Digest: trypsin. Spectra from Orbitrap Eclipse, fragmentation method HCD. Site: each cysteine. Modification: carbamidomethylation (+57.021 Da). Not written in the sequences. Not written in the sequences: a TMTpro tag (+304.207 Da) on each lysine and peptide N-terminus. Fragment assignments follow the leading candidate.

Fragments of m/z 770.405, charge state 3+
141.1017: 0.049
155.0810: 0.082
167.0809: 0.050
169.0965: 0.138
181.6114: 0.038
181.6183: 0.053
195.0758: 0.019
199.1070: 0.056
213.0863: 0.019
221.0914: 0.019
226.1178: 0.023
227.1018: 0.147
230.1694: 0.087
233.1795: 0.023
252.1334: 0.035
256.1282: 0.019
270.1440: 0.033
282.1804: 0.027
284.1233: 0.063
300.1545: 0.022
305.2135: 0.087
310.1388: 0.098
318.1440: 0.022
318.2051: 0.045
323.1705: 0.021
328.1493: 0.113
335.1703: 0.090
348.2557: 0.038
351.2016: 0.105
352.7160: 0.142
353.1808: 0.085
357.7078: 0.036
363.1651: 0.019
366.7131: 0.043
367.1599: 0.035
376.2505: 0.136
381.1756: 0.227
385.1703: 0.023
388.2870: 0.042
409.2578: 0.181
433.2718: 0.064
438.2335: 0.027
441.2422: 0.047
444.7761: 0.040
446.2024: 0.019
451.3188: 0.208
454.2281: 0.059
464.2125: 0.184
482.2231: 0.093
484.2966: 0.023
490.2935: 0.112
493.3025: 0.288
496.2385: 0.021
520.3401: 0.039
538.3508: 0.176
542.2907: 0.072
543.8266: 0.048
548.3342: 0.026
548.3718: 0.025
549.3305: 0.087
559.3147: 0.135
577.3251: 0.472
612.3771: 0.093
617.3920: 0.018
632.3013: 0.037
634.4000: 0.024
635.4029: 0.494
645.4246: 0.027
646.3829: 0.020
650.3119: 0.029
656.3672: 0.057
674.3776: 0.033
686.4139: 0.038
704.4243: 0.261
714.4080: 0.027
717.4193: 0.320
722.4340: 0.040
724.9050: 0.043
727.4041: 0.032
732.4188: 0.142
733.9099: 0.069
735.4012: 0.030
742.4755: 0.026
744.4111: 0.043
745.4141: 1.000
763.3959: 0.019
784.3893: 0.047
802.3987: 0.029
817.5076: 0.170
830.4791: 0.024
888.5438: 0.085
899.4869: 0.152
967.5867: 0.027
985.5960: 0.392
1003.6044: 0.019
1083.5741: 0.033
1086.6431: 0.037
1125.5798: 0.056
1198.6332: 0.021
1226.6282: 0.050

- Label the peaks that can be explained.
  y1 +K 451.3188; y2 +S 538.3508; y3 +P 635.4029; y3^2 318.2051; y4 +S[+79.9663] 802.3987; y7 +PAI 1083.5741; y7^2 542.2907; b1 +A 376.2505; b2 +G 433.2718; b3 +G 490.2935; b4 +S 577.3251; b5 +P 674.3776; b6 +A 745.4141; b8 +PG 899.4869; b10 +PE 1125.5798; b11 +T 1226.6282; y2-H2O 520.3401; y3-H2O 617.3920; y4-H3PO4 704.4243; y4-H2O 784.3893; y4-H3PO4^2 352.7160; y5-H3PO4 817.5076; y5-H3PO4^2 409.2578; y6-H3PO4 888.5438; y6-H3PO4^2 444.7761; y7-H3PO4 985.5960; y7-H3PO4^2 493.3025; y8-H3PO4 1086.6431; y8-H3PO4^2 543.8266; y12-H3PO4^2 733.9099; b4-H2O 559.3147; b5-H2O 656.3672; b6-H2O 727.4041; a1 348.2557; a4 549.3305; a5 646.3829; a6 717.4193; a11 1198.6332; int(PA-CO) 141.1017; int(PG) 155.0810; int(PA) 169.0965; int(TP) 199.1070; int(APG) 226.1178; int(PE) 227.1018; int(PGP) 252.1334; int(SPA) 256.1282; int(TPA) 270.1440; int(PAI) 282.1804; int(GPE) 284.1233; int(PET-H2O) 310.1388; int(PAPG) 323.1705; int(PET) 328.1493; int(SPAP) 353.1808; int(PGPE) 381.1756; int(GPET) 385.1703; int(PGPET) 482.2231; int(PETPA) 496.2385; tag ion 305.2135

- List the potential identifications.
  1. AGGSPAPGPETPAIS[+79.9663]PSK (near certain, 99%)

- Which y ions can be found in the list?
  y1, y2, y3, y4 and y7.